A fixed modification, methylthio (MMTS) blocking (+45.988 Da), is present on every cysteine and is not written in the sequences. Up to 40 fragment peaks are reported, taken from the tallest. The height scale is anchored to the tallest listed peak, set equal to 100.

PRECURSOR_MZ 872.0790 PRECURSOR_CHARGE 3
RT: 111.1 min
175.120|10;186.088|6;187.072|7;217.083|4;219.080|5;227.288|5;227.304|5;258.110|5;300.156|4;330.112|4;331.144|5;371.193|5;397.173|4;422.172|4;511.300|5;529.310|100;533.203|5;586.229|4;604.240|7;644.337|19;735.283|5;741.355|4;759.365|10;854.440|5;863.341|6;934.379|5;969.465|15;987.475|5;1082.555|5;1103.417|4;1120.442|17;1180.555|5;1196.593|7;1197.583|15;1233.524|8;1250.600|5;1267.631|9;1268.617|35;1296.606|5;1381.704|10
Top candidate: MSEGQAMQAGELIAN[-17.0265]LDLDDPSAVR - 75%
Annotation:
y5	529.310
y12	1268.617
y6	644.337
b11	1120.442
y9-H2O	969.465
y11	1197.583
y1	175.120
y13	1381.704
y7	759.365
b12	1233.524
b6	604.240
int. EG	187.072
b8	863.341
int. GQ	186.088
b2	219.080
y9	987.475
int. AGEL	371.193
b7	735.283
b5	533.203
b9	934.379
y10-H2O	1082.555
int. QAM	331.144
y11-NH3	1180.555
int. AGE	258.110
y5-H2O	511.300
y8-H2O	854.440
y12-H2O	1250.600
b6-H2O	586.229
b3-H2O	330.112
int. GEL	300.156
y7-H2O	741.355
b11-NH3	1103.417
int. AN[-17.0265]LD	397.173
int. SE	217.083

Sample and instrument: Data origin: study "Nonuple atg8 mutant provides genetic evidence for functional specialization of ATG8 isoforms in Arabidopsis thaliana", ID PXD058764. Derived from Arabidopsis thaliana. Seedlings in ½ MS or nitrogen-free ½ MS overnight, 50 µM biotin 1 h; streptavidin pull-down, on-bead trypsin digestion; nanoLC C18 120 min gradient, Orbitrap Exploris 480 DDA with FAIMS (CV −45/−60/−75 V). Sample details: strain: Col-0; material: seedlings, 7-day-old; extract: streptavidin pull-down of biotinylated proteins, on-bead trypsin digest. Peptides were produced with trypsin as the protease. Spectra from Orbitrap Exploris 480, fragmentation method HCD.